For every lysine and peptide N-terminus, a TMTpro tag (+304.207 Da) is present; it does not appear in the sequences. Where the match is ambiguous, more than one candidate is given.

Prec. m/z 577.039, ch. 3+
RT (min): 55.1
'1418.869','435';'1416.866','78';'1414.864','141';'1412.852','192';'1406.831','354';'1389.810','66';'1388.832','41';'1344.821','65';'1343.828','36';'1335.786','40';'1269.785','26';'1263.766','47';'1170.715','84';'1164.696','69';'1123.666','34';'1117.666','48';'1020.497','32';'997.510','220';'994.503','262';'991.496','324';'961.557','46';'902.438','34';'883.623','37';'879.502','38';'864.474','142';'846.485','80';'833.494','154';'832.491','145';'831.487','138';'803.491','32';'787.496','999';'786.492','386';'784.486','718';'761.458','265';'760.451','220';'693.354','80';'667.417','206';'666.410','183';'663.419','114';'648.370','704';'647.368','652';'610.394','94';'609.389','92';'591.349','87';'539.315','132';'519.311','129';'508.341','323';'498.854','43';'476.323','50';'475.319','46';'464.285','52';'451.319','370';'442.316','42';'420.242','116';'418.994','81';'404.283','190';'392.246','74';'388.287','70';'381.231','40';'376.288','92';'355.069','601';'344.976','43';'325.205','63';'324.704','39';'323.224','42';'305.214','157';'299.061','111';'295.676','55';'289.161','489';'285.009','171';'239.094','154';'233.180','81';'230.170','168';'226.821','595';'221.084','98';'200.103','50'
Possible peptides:
- VAEELKK, probability 85%
- something unlisted, probability 15%
PTMs: only the fixed ones; Molecular formula: C60[13C]21H140N12[15N]6O21; Bond coverage: 5 of 6; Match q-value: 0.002; Residues whose order the peaks leave open: none
Matched peaks:
ion	m/z
tag ion	305.214
a1	376.288
b1	404.283
y2^2+	442.316
y1	451.319
b2	475.319
y3^2+	498.854
y6^2+	663.419
b5	846.485
y2	883.623

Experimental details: This one is from Bdellovibrio bacteriovorus HD100. Digestion protease: trypsin. Spectra were acquired on Orbitrap Fusion Lumos.